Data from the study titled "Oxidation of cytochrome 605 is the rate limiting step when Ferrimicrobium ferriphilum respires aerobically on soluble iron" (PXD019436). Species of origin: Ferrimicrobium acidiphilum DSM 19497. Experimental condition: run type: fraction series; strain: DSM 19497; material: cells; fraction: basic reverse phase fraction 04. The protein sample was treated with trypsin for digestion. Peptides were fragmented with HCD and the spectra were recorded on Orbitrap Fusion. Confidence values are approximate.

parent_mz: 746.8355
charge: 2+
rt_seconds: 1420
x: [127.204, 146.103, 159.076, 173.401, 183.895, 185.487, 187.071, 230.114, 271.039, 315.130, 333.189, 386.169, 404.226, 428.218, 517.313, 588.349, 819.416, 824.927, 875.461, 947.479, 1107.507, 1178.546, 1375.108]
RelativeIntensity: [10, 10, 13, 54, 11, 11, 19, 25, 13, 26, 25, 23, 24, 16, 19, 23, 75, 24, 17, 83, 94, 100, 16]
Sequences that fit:
1) DAQAC[+57.0215]QAC[+57.0215]ALAASR (prob. 99%)
Molecular formula: C57H97N21O22S2 | Monoisotopic mass: 1491.6558 Da | Intensity explained: 75% | Backbone bonds with an ion: 9 of 13 | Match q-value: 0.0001 | Source protein: Type-4 uracil-DNA glycosylase (FEAC_04930, A0A0D8FX12) | Location: 11-24 | Precursor neutral mass: 1491.656 Da
Assignments: 159.076 (a2), 187.071 (b2), 230.114 (internal-AAS), 315.130 (b3), 333.189 (y3), 386.169 (b4), 404.226 (y4), 517.313 (y5), 588.349 (y6), 819.416 (y8), 947.479 (y9), 1107.507 (y10), 1178.546 (y11)